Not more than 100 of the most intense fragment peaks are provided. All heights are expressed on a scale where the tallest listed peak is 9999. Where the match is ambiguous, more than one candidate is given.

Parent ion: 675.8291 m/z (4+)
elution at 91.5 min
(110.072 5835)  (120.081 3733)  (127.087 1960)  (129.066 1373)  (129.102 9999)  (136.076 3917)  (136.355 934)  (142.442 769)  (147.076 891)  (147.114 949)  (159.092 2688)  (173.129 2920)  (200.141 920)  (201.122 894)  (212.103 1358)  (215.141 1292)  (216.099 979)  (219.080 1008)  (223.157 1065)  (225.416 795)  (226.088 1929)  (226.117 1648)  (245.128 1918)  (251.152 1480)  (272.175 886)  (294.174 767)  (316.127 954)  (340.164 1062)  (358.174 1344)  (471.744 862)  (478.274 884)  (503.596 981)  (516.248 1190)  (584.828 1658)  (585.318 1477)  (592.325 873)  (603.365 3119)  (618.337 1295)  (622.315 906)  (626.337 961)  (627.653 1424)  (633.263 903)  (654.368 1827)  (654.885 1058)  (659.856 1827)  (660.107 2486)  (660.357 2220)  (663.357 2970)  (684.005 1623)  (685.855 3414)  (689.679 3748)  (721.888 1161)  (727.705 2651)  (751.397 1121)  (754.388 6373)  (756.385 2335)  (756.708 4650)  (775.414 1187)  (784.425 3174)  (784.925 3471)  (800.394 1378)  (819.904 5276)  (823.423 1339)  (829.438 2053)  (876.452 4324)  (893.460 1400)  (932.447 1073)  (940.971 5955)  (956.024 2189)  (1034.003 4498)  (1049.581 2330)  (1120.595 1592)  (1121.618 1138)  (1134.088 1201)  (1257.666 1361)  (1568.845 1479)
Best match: AGSSMSLWEIMHSDLIPEEQRQR 0.99
Molecular formula: C114H182N34O38S2
Error: +2.9 ppm
Bond coverage: 12 of 22
Protein match: Plectin isoform X1 (PLEC, A0A6J0ULI9)
What each peak is: 754.388 -> y_12^2 | 940.971 -> y_15^2 | 110.072 -> immonium H | 819.904 -> y_13^2 | 1034.003 -> y_16^2 | 876.452 -> y_14^2 | 689.679 -> y_16^3 | 685.855 -> y_11^2 | 159.092 -> immonium W | 756.385 -> y_18^3 | 584.828 -> y_9^2 | 627.653 -> y_15^3 | 129.066 -> b_2 | 516.248 -> SLWE internal | 216.099 -> b_3 | 471.744 -> y_7^2 | 294.174 -> y_4^2

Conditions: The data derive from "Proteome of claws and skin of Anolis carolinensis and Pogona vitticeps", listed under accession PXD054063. The study's record names Anolis carolinensis and Pogona vitticeps. Sample conditions: material: back skin. Cleavage enzyme: trypsin. Fragmentation: HCD; instrument: Orbitrap Exploris 480.